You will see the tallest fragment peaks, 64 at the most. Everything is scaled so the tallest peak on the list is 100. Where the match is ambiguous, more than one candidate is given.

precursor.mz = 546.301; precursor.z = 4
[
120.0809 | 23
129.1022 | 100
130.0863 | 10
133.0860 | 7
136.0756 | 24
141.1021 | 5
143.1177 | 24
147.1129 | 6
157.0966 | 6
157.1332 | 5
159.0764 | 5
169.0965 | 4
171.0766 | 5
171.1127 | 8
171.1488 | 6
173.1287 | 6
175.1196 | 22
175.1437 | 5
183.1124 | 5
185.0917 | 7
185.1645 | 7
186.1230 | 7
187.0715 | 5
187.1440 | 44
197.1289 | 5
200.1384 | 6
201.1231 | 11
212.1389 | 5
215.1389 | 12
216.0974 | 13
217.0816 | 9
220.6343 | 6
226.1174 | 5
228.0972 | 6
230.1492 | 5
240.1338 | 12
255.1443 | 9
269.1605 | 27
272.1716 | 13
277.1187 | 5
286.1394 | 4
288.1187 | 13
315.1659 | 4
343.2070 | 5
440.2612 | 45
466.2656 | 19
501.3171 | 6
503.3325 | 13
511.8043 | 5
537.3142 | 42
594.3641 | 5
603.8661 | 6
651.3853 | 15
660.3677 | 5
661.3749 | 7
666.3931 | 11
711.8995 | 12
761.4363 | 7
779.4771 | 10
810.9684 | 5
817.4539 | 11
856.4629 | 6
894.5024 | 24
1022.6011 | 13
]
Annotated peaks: Y immonium = 136.0756; y1 = 175.1196; y3-NH3++ = 200.1384; b3-H2O = 228.0972; TDA internal = 288.1187; SQV internal = 315.1659; y4 = 503.3325; y8++ = 511.8043; y10++ = 603.8661; y11++ = 661.3749; y5 = 666.3931; y12++ = 711.8995; y13++ = 761.4363; y6 = 779.4771; y14++ = 810.9684; y7 = 894.5024; y8 = 1022.6011
Best hit: GSTTSQVVTDALKDLYSLKR 90%
Monoisotopic mass: 2181.1641 Da
Share of listed intensity explained: 24%
Bond coverage: 11 of 19
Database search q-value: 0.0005
Observed mass: 2181.175 Da

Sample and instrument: Proteins were digested with trypsin. Fragmentation was carried out by HCD, with Q Exactive as the instrument.